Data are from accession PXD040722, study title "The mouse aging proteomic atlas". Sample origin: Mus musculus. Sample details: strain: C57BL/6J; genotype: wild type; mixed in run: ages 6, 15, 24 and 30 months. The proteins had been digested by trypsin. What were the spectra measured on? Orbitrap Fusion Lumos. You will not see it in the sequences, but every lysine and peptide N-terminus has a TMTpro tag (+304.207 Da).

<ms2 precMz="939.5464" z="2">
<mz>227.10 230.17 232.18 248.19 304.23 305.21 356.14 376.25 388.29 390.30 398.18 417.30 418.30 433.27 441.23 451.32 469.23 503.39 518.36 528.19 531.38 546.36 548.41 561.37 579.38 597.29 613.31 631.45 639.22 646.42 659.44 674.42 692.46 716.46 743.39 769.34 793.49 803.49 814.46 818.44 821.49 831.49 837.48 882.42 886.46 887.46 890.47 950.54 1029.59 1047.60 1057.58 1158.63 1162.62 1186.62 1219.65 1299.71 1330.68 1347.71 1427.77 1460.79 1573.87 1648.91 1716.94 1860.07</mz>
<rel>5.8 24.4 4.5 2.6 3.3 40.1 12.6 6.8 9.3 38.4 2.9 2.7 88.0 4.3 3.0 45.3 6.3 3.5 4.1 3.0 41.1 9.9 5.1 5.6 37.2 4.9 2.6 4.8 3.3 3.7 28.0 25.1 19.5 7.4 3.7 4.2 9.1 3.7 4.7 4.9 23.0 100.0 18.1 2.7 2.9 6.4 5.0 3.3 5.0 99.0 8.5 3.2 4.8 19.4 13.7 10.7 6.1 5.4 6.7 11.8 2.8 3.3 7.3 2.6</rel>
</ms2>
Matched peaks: 451.32 y(1) +K | 579.38 y(2) +Q | 692.46 y(3) +I | 950.54 y(5) +EE | 1047.60 y(6) +P | 1162.62 y(7) +D | 1219.65 y(8) +G | 1347.71 y(9) +Q | 1460.79 y(10) +L | 418.30 b(1) +I | 531.38 b(2) +L | 659.44 b(3) +Q | 716.46 b(4) +G | 831.49 b(5) +D | 1057.58 b(7) +PE | 1186.62 b(8) +E | 1299.71 b(9) +I | 1427.77 b(10) +Q | 561.37 y(2)-H2O | 803.49 y(4)-H2O | 1029.59 y(6)-H2O | 1330.68 y(9)-NH3 | 814.46 b(5)-NH3 | 390.30 a(1) | 503.39 a(2) | 631.45 a(3) | 1158.63 a(8) | 227.10 int PE | 356.14 int PEE | 469.23 int PEEI | 597.29 int PEEIQ | 305.21 cleaved tag
Interpretation: ILQGDPEEIQK (secure)
Calculated mass: 1877.0755 Da; Cleavages seen: 10 of 10; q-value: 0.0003; Source protein: Beta-1,3-galactosyl-O-glycosyl-glycoprotein beta-1,6-N-acetylglucosaminyltransferase (Gcnt1, Q09324); Order taken from the database: none